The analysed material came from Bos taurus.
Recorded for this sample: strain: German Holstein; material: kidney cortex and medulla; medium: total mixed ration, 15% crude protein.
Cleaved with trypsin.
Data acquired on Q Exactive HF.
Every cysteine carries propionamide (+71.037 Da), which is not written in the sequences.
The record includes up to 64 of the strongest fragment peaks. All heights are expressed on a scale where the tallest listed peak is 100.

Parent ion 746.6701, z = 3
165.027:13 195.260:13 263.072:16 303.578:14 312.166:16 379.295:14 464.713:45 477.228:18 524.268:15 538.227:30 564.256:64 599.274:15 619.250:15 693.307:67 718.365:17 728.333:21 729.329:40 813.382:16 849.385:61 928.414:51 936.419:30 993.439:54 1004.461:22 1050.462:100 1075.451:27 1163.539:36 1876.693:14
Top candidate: TAIHTAAM[Oxidation]DM[Oxidation]LGGSGVESQCR
Conf.: 0.99
PTMs: oxidation on M8 and oxidation on M10; Formula: C88H148N28O34S3; Precursor mass error: +0.4 ppm; Cleavages seen: 10 of 20; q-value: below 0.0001; Protein: Hydroxysteroid dehydrogenase-like protein 2 (HSDL2, A4FUZ6); Protein positions: 199-219; Organism: Bos taurus; Precursor neutral mass: 2236.988 Da
Assignments:
b9(2+) 464.713
y3 477.228
b10(2+) 538.227
y4 564.256
y5 693.307
b8 813.382
y7 849.385
b9 928.414
y8 936.419
y9 993.439
y10 1050.462
b10 1075.451
y11 1163.539